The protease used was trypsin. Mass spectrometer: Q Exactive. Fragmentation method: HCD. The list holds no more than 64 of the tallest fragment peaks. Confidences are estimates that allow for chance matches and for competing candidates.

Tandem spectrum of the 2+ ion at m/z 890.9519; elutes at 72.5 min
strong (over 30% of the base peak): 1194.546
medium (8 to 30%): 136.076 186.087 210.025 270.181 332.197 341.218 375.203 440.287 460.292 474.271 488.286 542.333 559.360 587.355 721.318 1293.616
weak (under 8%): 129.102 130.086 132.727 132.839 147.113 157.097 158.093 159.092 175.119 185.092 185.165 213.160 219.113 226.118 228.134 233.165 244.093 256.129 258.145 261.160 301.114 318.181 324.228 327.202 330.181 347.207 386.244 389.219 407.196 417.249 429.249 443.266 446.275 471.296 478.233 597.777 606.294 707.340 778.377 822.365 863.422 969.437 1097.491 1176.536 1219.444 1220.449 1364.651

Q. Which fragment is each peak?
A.
* 147.113 = y1 +K
* 721.318 = y6
* 822.365 = y7 +T
* 969.437 = y8 +F
* 1097.491 = y10 +GA
* 1194.546 = y11 +P
* 597.777 = y11^2+
* 1293.616 = y12 +V
* 1364.651 = y13 +A
* 157.097 = b2 +GV
* 270.181 = b3 +L
* 417.249 = b4 +F
* 488.286 = b5 +A
* 587.355 = b6 +V
* 130.086 = y1-NH3
* 258.145 = y2-H2O
* 1176.536 = y11-H2O
* 129.102 = a2
* 460.292 = a5
* 559.360 = a6
* 185.165 = int. VL-CO
* 213.160 = int. VL
* 219.113 = int. FA
* 226.118 = int. PGA
* 233.165 = int. LF-CO
* 261.160 = int. LF
* 318.181 = int. FAV
* 332.197 = int. LFA

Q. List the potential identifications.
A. GVLFAVPGAFTPTC[+57.0215]SEK
Match probability: 99%
Competing matches: none

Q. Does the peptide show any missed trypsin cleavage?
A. No missed sites.

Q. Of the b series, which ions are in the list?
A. b2, b3, b4, b5 and b6.